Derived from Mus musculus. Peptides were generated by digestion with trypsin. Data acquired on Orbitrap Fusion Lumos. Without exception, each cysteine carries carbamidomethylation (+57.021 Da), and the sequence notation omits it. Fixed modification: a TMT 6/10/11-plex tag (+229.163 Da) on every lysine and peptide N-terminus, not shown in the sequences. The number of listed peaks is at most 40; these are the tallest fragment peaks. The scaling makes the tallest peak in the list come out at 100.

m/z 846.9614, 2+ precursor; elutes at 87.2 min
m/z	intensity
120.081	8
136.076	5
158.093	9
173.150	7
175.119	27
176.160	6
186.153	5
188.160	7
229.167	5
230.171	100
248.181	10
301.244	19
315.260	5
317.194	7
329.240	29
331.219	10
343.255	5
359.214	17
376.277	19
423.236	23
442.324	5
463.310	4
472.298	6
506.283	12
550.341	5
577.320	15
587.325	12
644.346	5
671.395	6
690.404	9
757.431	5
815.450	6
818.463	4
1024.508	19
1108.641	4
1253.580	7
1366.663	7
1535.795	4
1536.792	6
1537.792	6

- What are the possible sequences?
  EFAIQSQITEAAR - 99%

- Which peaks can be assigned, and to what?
  175.119 is y1; 317.194 is y3; 359.214 is b1; 506.283 is b2; 577.320 is b3; 690.404 is b4; 818.463 is b5; 158.093 is y1-NH3; 331.219 is a1; 120.081 is F immonium; 230.171 is intact tag